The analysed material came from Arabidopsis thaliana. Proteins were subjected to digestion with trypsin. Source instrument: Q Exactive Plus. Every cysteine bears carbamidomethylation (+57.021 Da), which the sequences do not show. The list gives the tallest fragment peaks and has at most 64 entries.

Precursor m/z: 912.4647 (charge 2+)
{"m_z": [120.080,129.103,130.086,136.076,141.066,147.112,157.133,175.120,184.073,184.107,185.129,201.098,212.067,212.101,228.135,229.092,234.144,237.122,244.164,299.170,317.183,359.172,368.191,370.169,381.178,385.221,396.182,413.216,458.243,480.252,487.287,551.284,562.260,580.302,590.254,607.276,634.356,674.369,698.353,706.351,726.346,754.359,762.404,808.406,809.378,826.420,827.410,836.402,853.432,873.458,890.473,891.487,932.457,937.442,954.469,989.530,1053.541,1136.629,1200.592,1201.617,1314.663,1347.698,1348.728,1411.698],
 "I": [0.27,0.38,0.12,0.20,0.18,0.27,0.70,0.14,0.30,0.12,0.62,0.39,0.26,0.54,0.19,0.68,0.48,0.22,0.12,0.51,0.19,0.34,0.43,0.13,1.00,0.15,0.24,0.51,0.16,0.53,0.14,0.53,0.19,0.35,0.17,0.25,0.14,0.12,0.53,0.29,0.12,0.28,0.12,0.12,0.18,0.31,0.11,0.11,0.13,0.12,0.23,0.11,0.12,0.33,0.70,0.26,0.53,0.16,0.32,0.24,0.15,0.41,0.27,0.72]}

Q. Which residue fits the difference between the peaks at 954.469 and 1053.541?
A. A difference of 99.072 is observed; it matches valine (V), residue mass 99.068.

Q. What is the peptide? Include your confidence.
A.
1. ALNNPNFVQQFAVM(+15.99)SK (confidence 99%)

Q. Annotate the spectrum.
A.
mz,ion
147.112,y(1)
234.144,y(2)
381.178,y(3)
480.252,y(4)
551.284,y(5)
698.353,y(6)
826.420,y(7)
954.469,y(8)
1053.541,y(9)
1200.592,y(10)
1314.663,y(11)
1411.698,y(12)
706.351,y(12)++
185.129,b(2)
299.170,b(3)
413.216,b(4)
129.103,y(1)-H2O
130.086,y(1)-NH3
317.183,y(3)-CH4SO
487.287,y(5)-CH4SO
634.356,y(6)-CH4SO
808.406,y(7)-H2O
809.378,y(7)-NH3
890.473,y(8)-CH4SO
937.442,y(8)-NH3
1347.698,y(12)-CH4SO
396.182,b(4)-NH3
607.276,b(6)-NH3
754.359,b(7)-NH3
853.432,b(8)-NH3
157.133,a(2)
385.221,a(4)
184.107,int. NP-CO
201.098,int. NN-CO
212.101,int. NP
228.135,int. LN
229.092,int. NN
359.172,int. PNF
120.080,Imm-F

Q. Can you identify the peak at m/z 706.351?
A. What appears at m/z 706.351 is y(12)++, namely the last 12 residues (PNFVQQFAVMSK), charge 2+.

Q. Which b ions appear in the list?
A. b2, b3 and b4.

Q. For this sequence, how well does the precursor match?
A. Computed m/z 912.4591, giving +6.2 ppm error.

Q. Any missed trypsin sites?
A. No, none.